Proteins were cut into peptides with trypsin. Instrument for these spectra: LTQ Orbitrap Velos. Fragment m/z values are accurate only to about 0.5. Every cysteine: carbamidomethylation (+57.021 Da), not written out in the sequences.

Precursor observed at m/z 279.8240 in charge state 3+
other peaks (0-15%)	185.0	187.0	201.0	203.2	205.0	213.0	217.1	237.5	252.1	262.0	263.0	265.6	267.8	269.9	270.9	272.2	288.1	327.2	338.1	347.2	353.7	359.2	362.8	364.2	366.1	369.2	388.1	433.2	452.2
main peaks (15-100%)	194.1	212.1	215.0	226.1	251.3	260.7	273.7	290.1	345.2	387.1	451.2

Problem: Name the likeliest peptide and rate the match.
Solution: LHISPDR
Match confidence: 98%

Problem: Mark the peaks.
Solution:
  194.1 y(3)++
  226.1 b(4)++
  237.5 y(4)++
  265.6 b(5)-H2O++
  273.7 precursor-H2O+++
  290.1 y(2)
  364.2 b(3)
  387.1 y(3)
  388.1 y(3) isotope
  451.2 b(4)
  452.2 b(4) isotope

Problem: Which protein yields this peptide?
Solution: Macrophage migration inhibitory factor (Mif, P34884), residues 88 to 94.